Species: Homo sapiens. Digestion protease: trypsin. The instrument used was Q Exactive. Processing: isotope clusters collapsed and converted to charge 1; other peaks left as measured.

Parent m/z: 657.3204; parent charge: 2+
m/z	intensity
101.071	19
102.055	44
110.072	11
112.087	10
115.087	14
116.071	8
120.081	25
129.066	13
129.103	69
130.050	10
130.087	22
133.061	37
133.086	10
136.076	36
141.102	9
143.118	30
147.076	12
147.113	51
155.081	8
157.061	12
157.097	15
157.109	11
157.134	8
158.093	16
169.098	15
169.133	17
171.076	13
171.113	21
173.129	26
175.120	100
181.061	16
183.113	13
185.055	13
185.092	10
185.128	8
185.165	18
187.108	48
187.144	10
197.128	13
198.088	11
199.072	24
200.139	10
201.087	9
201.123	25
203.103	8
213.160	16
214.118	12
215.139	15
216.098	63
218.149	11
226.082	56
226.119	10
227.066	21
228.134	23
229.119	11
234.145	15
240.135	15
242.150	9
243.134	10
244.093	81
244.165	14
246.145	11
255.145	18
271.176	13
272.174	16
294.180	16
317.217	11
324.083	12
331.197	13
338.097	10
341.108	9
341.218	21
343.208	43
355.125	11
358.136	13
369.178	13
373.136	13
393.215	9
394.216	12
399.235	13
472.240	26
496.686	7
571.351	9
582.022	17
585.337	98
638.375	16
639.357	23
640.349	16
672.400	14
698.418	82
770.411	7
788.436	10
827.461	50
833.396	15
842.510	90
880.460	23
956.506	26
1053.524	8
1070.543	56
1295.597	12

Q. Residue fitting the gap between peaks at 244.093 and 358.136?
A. The gap equals 114.043 and corresponds to asparagine (N), which has a residue mass of 114.043.

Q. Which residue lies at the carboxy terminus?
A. A, alanine.

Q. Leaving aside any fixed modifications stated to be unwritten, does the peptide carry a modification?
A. No, nothing to report.

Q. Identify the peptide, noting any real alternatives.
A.
- NENEEILERPA (very strong)

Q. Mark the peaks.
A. 585.337 = y5; 698.418 = y6; 244.093 = b2; 216.098 = a2; 226.082 = b2-H2O; 1070.543 = y9; 827.461 = y7; 187.108 = y2; 102.055 = immonium E; 343.208 = y3; 956.506 = y8; 227.066 = b2-NH3; 169.098 = y2-H2O; 373.136 = int ENE; 358.136 = b3; 399.235 = int LER; 355.125 = int ENE-H2O; 112.087 = immonium R-NH3; 341.108 = b3-NH3; 1053.524 = y9-NH3

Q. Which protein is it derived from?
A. LIM domain and actin-binding protein 1 (LIMA1, Q9UHB6), residues 469 to 479.